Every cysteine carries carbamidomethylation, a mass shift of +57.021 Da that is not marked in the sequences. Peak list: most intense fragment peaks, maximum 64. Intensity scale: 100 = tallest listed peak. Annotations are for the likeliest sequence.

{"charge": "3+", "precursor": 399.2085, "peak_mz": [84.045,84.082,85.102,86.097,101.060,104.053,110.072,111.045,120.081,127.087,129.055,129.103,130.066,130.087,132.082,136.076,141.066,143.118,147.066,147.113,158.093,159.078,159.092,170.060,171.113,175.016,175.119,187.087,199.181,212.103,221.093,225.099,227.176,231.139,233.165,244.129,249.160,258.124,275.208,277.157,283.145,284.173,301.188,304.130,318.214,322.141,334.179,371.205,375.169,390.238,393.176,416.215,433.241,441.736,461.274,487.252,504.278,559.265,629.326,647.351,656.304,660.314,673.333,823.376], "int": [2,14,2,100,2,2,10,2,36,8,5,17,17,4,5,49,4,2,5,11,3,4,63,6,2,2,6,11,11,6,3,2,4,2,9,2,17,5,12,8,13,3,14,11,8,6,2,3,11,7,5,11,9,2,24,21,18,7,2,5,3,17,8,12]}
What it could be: no peptide assigned

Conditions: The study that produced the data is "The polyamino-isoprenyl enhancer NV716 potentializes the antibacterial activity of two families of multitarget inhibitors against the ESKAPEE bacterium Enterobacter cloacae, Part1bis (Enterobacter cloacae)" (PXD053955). Material from Enterobacter cloacae was analysed. Sample details: strain: ATCC 23355; material: cell lysate; extract: streptavidin enrichment of click-labelled proteins. The proteins had been digested by trypsin. The instrument used was Q Exactive Plus. Multiply charged fragments may be listed at their singly charged m/z, since the data were charge-deconvoluted.